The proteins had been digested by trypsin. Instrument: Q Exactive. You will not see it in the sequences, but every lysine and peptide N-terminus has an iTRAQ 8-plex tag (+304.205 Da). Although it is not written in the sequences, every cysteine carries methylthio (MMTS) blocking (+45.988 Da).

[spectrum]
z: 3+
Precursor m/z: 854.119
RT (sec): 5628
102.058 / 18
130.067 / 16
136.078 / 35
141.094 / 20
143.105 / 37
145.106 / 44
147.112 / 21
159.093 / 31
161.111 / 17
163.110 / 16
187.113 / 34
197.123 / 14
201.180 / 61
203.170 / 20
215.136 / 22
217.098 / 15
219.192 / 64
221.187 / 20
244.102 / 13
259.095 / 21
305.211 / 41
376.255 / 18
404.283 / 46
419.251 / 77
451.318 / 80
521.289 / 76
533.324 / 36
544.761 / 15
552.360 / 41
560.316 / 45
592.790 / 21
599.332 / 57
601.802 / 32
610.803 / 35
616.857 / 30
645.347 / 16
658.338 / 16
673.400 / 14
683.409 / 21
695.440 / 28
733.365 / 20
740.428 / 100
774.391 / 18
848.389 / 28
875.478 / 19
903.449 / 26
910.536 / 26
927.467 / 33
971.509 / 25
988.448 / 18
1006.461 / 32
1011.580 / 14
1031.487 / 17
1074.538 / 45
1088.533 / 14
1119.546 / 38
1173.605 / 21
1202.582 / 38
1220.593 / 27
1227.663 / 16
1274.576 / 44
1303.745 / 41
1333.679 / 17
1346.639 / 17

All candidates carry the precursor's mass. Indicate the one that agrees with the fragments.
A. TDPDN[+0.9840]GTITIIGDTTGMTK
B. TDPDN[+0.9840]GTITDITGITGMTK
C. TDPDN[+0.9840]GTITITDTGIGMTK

C.

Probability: 0.99
Fragment assignments: 305.211 -> cleaved tag; 451.318 -> y1; 521.289 -> b2; 552.360 -> y2; 683.409 -> y3; 733.365 -> b4; 740.428 -> y4; 848.389 -> b5; 910.536 -> y6; 988.448 -> b7-H2O; 1006.461 -> b7; 1011.580 -> y7; 1119.546 -> b8; 1202.582 -> b9-H2O; 1220.593 -> b9; 1227.663 -> y9; 1333.679 -> b10